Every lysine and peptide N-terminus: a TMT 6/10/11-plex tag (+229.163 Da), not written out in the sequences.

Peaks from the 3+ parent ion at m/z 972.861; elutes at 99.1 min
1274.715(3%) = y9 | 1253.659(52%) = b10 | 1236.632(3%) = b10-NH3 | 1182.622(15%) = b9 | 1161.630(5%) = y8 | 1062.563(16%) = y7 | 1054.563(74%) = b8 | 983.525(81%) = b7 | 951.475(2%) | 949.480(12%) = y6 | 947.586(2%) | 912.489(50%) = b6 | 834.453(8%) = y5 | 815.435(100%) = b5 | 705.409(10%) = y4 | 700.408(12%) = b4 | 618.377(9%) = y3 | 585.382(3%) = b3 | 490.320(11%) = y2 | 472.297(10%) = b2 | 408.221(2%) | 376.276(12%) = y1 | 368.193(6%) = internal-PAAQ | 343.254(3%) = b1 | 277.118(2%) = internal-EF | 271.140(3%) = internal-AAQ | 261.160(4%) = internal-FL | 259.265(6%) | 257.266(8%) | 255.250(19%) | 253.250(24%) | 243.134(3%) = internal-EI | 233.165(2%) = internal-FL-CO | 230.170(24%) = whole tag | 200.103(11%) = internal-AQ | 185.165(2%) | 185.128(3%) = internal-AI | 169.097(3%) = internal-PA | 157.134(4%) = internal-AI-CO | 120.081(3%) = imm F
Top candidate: IEIDDPAAQAIEFLVIDESQNK
Chance of being right: 99%
PTMs: only the fixed ones | Chemical formula: C124[13C]8H212N28[15N]2O43 | Theoretical neutral mass: 2915.5534 Da | Matched intensity: 89% | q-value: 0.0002 | From protein: Alpha-glucan water dikinase 1 (KIW84_043385, A0A9D4XFA3) | Position in protein: 170-191 | Precursor neutral mass: 2915.561 Da | Order not shown by the fragments: I11-F13

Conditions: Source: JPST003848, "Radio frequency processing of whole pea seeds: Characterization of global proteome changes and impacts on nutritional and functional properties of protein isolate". Taxonomy: Lathyrus oleraceus subsp. oleraceus. Sample details: material: seed protein isolate. Protein cleavage by trypsin. These spectra were measured on Q Exactive.